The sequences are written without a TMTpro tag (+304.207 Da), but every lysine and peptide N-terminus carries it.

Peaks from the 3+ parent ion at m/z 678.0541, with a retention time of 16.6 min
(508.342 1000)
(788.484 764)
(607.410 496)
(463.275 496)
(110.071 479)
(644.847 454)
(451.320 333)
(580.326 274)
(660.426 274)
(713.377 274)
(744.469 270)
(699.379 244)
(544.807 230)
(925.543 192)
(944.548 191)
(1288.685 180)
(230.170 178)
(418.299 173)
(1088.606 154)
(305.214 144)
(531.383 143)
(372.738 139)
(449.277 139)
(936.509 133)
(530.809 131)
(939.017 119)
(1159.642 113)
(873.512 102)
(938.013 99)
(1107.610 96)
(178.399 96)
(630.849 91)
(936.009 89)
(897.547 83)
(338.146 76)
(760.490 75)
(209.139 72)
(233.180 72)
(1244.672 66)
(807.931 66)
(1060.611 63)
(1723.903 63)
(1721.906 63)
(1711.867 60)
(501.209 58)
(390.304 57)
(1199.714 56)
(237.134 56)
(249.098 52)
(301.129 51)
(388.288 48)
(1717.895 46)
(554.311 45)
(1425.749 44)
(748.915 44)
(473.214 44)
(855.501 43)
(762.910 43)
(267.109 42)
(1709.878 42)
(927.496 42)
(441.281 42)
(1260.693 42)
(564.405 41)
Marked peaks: 451.32 (y1) | 508.34 (y2) | 607.41 (y3) | 744.47 (y4) | 372.74 (y4++) | 873.51 (y5) | 944.55 (y6) | 1107.61 (y7) | 554.31 (y7++) | 1244.67 (y8) | 807.93 (y11++) | 418.30 (b1) | 531.38 (b2) | 660.43 (b3) | 788.48 (b4) | 925.54 (b5) | 463.28 (b5++) | 1088.61 (b6) | 544.81 (b6++) | 1159.64 (b7) | 580.33 (b7++) | 1288.69 (b8) | 644.85 (b8++) | 1425.75 (b9) | 713.38 (b9++) | 762.91 (b10++) | 855.50 (y5-H2O) | 390.30 (a1) | 760.49 (a4) | 897.55 (a5) | 1060.61 (a6) | 1260.69 (a8) | 209.14 (int HV-CO) | 237.13 (int HV) | 249.10 (int EH-H2O) | 267.11 (int EH) | 301.13 (int HY) | 338.15 (int AEH) | 501.21 (int HYAE) | 110.07 (immonium H) | 305.21 (tag ion)
Leading candidate: LLEQHYAEHVGK
Certainty: 99%
Elemental formula: C80[13C]14H148N20[15N]4O25; Explained intensity: 80%; Cleavages seen: 11 of 11; Taxon: Saccharomyces cerevisiae; Observed mass: 2031.140 Da; Order taken from the database: none

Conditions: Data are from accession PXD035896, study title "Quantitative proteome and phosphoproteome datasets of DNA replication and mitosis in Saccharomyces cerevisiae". This sample is of Saccharomyces cerevisiae origin. Cells harvested by centrifugation, rinsed with 20% TCA, digested, TMT-labelled and multiplexed; proteome and phosphopeptide-enriched fractions analysed on Orbitrap Fusion Lumos and Orbitrap Eclipse. Conditions of this sample: strain: W303; material: cells; genotype: wild type; medium: YEPD (yeast extract, peptone, glucose); method: TMT isobaric labelling. Enzymatic digestion was performed using trypsin. The spectra were recorded with HCD fragmentation.